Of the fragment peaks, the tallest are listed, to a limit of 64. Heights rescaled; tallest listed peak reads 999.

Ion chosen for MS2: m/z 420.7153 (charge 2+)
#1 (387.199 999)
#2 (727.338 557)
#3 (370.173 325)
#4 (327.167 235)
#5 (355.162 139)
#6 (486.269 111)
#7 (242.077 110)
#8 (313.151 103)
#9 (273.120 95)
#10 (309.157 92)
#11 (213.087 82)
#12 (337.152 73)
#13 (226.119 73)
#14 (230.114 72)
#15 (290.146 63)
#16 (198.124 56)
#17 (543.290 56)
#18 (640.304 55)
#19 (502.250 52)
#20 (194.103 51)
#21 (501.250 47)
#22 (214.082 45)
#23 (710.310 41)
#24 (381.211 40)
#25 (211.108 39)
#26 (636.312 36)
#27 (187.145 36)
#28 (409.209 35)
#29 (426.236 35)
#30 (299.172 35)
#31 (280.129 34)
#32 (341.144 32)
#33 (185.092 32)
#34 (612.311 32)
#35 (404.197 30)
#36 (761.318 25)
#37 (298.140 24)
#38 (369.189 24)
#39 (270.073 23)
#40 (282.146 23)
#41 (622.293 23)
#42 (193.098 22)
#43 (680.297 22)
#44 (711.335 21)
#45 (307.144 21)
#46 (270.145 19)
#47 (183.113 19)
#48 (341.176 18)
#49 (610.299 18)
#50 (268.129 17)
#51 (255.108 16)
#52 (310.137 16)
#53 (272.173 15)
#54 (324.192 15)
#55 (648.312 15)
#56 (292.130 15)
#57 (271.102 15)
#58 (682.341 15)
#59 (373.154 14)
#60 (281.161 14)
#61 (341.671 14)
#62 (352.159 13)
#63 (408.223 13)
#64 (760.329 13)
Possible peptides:
- LD[Dehydrated]SGVPDR	0.85
Modifications: dehydration on D2
Calculated monoisotopic mass: 839.4137 Da
Matched intensity: 71%
Bonds covered: 6 of 7
Neutral mass: 839.416 Da
Labelled peaks: a2 183.113; internal PD-CO 185.092; b2-H2O 193.098; b2 211.108; internal PD 213.087; internal D[Dehydrated]SG 242.077; a3 270.145; y2-NH3 273.120; b3-H2O 280.129; y2 290.146; b3 298.140; a4 327.167; b4-H2O 337.152; internal D[Dehydrated]SGV 341.144; b4 355.162; y3-H2O 369.189; y3-NH3 370.173; y3 387.199; y4 486.269; y5 543.290; y6-H2O 612.311; y7-NH3 710.310; y7 727.338

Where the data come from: Enzyme: trypsin. Instrument: Q Exactive, HCD.